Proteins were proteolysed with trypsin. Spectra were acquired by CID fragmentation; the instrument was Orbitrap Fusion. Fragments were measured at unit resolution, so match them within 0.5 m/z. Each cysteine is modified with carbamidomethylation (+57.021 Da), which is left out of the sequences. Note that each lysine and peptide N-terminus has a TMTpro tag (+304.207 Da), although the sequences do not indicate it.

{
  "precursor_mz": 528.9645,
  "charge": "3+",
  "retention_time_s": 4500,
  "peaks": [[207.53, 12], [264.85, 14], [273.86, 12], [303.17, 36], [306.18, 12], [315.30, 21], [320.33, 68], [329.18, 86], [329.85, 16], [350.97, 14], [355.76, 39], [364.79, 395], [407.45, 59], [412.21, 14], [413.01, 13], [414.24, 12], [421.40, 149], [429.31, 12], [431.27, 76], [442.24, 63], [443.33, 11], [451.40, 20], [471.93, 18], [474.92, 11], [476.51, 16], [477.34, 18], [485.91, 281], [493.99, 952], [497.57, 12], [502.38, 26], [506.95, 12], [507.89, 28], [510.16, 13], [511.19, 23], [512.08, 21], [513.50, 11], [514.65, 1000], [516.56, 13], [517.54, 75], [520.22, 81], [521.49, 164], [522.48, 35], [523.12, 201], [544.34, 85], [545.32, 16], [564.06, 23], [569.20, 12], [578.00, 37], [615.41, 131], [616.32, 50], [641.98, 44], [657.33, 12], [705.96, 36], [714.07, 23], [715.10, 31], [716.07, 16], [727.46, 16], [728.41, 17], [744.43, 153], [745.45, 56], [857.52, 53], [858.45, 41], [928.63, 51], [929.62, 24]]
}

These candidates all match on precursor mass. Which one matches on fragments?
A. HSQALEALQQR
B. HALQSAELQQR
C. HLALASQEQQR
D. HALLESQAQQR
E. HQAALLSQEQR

The answer is A. Number of matched b and y ions: 20 for A, 11 for B, 7 for C, 9 for D and 7 for E.

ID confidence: near certain
Fragment matches: 364.79 = b4++; 485.91 = b6++; 523.12 = p-H2O+++; 521.49 = b7++; 744.43 = y6; 421.40 = b5++; 615.41 = y5; 329.18 = b3++; 544.34 = y4; 520.22 = y9-NH3++ or y9-H2O++; 431.27 = y3; 442.24 = b1; 745.45 = y6 13C; 857.52 = y7; 928.63 = y8; 616.32 = y5 13C; 641.98 = b9++; 578.00 = b8++; 705.96 = b10++; 303.17 = y2; 929.62 = y8 13C; 545.32 = y4 13C; 443.33 = b1 13C